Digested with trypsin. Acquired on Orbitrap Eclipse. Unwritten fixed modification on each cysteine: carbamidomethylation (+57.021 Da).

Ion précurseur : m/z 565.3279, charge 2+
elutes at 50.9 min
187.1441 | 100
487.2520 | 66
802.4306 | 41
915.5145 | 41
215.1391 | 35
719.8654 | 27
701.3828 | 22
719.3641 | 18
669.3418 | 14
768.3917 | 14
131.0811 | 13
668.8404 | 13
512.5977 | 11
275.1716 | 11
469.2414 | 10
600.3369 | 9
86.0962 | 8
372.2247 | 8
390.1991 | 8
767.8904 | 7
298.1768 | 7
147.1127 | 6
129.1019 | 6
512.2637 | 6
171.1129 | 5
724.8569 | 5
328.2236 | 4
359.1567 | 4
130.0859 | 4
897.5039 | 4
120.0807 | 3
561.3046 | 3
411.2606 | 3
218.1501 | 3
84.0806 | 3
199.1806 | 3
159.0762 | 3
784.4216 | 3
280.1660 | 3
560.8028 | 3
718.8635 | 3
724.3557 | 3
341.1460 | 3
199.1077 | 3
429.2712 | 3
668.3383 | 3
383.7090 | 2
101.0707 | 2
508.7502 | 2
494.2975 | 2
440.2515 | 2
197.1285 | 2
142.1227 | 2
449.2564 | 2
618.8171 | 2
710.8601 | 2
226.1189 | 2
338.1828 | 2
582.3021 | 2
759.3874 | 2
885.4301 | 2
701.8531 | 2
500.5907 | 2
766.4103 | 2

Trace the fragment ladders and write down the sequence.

Precursor m/z = 565.3279, charge = 2+, neutral mass = 1128.641 Da.

Beginning at water plus a proton (19.018), read the y ions from the C-terminus:
y1 147.1127: +128.0949 = K
y2 218.1501: +71.0374 = A
y3 275.1716: +57.0215 = G
y4 390.1991: +115.0275 = maybe D
y5 487.2520: +97.0529 = P
y6 600.3369: +113.0849 = L/I
y7 701.3828: +101.0459 = T
y8 802.4306: +101.0478 = T
y9 915.5145: +113.0839 = L/I
Last y ion to whole peptide (MH+): 214.13 = a mass that would fit L/I + T

Start at 1.007 (a proton) and follow the b series from the N-terminus:
b2 215.1391: +214.1318 = a mass that would fit L/I + T
b3 328.2236: +113.0845 = L/I
b4 429.2712: +101.0476 = T

Result: [214.1318 Da]LTTLP[115.0275 Da]GAK, incomplete where a mass is shown. Read L as L or I.

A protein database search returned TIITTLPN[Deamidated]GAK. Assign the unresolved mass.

214.1318 = TI (calculated 214.132)
115.0275 = N[Deamidated] (calculated 115.027)
Whole peptide: calculated 1128.639 Da, measured 1128.641.

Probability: 99%
Ions assigned:
84.0806,immonium K-NH3
86.0962,immonium L/I
129.1019,y1-H2O
130.0859,y1-NH3
147.1127,y1
187.1441,a2
197.1285,b2-H2O
215.1391,b2
218.1501,y2
275.1716,y3
328.2236,b3
341.1460,internal PN[Deamidated]GA
390.1991,y4
411.2606,b4-H2O
429.2712,b4
449.2564,y9-H2O++
487.2520,y5
600.3369,y6
701.3828,y7
784.4216,y8-H2O
802.4306,y8
897.5039,y9-H2O
915.5145,y9